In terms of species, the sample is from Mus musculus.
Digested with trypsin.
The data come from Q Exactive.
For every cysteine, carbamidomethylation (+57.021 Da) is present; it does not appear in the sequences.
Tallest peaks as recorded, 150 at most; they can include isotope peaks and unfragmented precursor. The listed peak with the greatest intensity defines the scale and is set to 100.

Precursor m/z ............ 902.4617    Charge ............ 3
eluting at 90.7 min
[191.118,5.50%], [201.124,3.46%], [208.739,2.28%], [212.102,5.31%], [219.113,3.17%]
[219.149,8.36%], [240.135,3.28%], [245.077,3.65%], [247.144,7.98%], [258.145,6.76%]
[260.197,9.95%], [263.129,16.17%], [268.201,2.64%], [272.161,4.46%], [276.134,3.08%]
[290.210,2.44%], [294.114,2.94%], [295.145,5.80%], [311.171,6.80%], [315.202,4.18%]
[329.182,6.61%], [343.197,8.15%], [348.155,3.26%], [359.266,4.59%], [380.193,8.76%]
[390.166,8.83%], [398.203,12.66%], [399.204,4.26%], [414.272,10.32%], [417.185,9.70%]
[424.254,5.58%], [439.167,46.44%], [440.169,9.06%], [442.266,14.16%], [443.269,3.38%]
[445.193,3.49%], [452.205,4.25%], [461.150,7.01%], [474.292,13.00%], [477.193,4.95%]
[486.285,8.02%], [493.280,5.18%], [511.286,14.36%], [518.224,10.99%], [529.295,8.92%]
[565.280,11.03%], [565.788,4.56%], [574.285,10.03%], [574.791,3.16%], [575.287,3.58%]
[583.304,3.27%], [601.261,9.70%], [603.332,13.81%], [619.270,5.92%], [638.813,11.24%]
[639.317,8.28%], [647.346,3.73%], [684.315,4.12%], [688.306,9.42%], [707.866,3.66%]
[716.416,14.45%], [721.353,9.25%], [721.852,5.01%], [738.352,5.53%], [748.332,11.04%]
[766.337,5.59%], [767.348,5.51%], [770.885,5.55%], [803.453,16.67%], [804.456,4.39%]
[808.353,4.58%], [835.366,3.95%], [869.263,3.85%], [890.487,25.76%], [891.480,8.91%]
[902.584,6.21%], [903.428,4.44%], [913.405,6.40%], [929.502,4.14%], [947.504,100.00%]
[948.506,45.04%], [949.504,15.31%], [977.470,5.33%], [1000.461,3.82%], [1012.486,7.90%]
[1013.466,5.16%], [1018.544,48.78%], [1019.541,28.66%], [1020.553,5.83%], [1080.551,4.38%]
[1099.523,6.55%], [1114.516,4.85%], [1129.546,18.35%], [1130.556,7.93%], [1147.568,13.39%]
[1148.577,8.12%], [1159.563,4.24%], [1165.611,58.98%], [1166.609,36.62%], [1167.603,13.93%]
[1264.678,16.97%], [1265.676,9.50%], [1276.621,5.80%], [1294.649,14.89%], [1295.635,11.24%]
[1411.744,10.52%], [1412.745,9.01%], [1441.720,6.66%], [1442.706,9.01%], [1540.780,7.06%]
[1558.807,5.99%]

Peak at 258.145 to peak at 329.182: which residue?
The gap equals 71.037 and corresponds to alanine (A), which has a residue mass of 71.037.

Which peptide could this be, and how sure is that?
VASALSPYEQTFFVFAGSSLEDVLK, firm

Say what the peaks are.
| m/z | ion |
|---|---|
| 191.118 | FA-28 internal |
| 201.124 | LS internal |
| 219.113 | FA internal |
| 219.149 | FV-28 internal |
| 240.135 | b3-18 |
| 245.077 | ED internal |
| 247.144 | FV internal |
| 258.145 | b3 |
| 260.197 | y2 |
| 272.161 | SAL internal |
| 276.134 | FAG internal |
| 295.145 | FF internal |
| 311.171 | b4-18 |
| 329.182 | b4 |
| 343.197 | ASAL internal |
| 348.155 | SPY internal |
| 359.266 | y3 |
| 390.166 | PYE internal |
| 414.272 | a5 |
| 424.254 | b5-18 |
| 442.266 | b5 |
| 443.269 | b5 isotope |
| 445.193 | SLED internal |
| 474.292 | y4 |
| 511.286 | b6-18 |
| 518.224 | PYEQ internal |
| 529.295 | b6 |
| 583.304 | y11^2 |
| 603.332 | y5 |
| 619.270 | PYEQT internal |
| 716.416 | y6 |
| 766.337 | PYEQTF internal |
| 803.453 | y7 |
| 804.456 | y7 isotope |
| 890.487 | y8 |
| 929.502 | y9-18 |
| 947.504 | y9 |
| 948.506 | y9 isotope |
| 949.504 | y9 2nd isotope |
| 1018.544 | y10 |
| 1019.541 | y10 isotope |
| 1129.546 | b11-18 |
| 1130.556 | b11-18 isotope |
| 1147.568 | b11 |
| 1148.577 | b11 isotope |
| 1165.611 | y11 |
| 1166.609 | y11 isotope |
| 1167.603 | y11 2nd isotope |
| 1264.678 | y12 |
| 1265.676 | y12 isotope |
| 1276.621 | b12-18 |
| 1294.649 | b12 |
| 1411.744 | y13 |
| 1412.745 | y13 isotope |
| 1441.720 | b13 |
| 1540.780 | b14 |
| 1558.807 | y14 |

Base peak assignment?
m/z: 947.504 | Ion: y9 | Description: the last 9 residues (GSSLEDVLK), charge 1+

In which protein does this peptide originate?
Transcobalamin-2 (Tcn2, O88968), residues 339 to 363.

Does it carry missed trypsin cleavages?
None present.